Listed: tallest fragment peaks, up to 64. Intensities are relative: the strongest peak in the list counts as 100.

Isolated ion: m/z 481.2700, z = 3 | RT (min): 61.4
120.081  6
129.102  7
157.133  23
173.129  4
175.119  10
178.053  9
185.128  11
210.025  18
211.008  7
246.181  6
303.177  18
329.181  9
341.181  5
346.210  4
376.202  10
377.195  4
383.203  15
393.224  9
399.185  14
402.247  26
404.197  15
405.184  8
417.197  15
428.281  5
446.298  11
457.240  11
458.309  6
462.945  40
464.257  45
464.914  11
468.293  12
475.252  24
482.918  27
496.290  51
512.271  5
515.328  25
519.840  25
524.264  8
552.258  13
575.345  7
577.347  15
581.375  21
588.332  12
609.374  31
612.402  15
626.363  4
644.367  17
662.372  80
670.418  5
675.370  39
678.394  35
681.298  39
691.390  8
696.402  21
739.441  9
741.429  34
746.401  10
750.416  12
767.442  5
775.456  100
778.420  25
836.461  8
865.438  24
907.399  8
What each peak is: 496.290 (b4); 675.370 (y6); 678.394 (b6-H2O); 609.374 (b5); 475.252 (y4); 581.375 (a5); 696.402 (b6); 383.203 (b3); 588.332 (y5); 750.416 (b7-NH3); 468.293 (a4); 457.240 (y4-H2O); 746.401 (y7); 329.181 (y3-NH3); 836.461 (b8-H2O); 129.102 (y1-H2O); 767.442 (b7); 346.210 (y3)
Best candidate: [Delta:H(2)C(2)]-ARELLSASLEQAK, probability 60% or something else, probability 40%
Observed mass: 1440.788 Da

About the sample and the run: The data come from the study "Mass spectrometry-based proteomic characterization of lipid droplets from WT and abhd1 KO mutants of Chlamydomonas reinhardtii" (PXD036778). Sample from Chlamydomonas reinhardtii. Lipid droplets were isolated from nitrogen-starved Chlamydomonas reinhardtii wild type and two abhd1 insertional knockout mutants. Label-free proteomics compares the LD protein composition between the mutants and wild type, with three replicates each. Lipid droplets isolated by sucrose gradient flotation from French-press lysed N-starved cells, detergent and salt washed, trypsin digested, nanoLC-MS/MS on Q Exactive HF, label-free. Sample conditions: material: isolated lipid droplets; treatment: nitrogen starvation; genotype: abhd1-1 knockout. The enzyme used for digestion was trypsin. Instrument of acquisition: Q Exactive HF.